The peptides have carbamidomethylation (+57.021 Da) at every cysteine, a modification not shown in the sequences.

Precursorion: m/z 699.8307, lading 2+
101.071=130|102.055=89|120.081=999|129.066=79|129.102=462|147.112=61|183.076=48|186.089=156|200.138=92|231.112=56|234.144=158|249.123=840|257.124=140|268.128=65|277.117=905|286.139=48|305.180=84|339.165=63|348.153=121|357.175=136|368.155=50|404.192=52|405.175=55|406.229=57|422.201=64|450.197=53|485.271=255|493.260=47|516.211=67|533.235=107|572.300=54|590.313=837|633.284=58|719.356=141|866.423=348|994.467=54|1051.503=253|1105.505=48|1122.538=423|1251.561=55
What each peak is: {"imm Q": 101.071, "imm E": 102.055, "imm F": 120.081, "int AG": 129.066, "int AK": 200.138, "y2": 234.144, "a2": 249.123, "int AGQ": 257.124, "int PST-H2O": 268.128, "b2": 277.117, "int PST": 286.139, "y3": 305.180, "b3": 348.153, "int PSTA": 357.175, "int AGQF": 404.192, "b4": 405.175, "y4": 406.229, "int PSTAK": 485.271, "y5": 493.260, "b5-NH3": 516.211, "b5": 533.235, "y6-H2O": 572.300, "y6": 590.313, "y7": 719.356, "y8": 866.423, "y10": 1051.503, "y11-NH3": 1105.505, "y11": 1122.538}
Ranked matches: {"FEAGQFEPSTAKS": "very strong, 99%"}
Chemical formula: C62H91N15O22; Bonds covered: 10 of 12; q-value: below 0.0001; Source protein: Cytochrome c oxidase assembly factor 6 homolog (EGK_02123, A0A8J8YG66); Organism: Macaca mulatta; Neutral mass: 1397.647 Da; Order taken from the database: F1-E2, K12-S13

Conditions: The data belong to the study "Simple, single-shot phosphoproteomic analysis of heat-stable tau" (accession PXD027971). Species in the dataset: Macaca mulatta and Rattus norvegicus. Recorded for this sample: material: dorsolateral prefrontal cortex; time: 28.6 years of age; age group: aged; extract: heat-stable fraction, total lysate (unenriched). Proteolysis: trypsin. What were the spectra measured on? Q Exactive.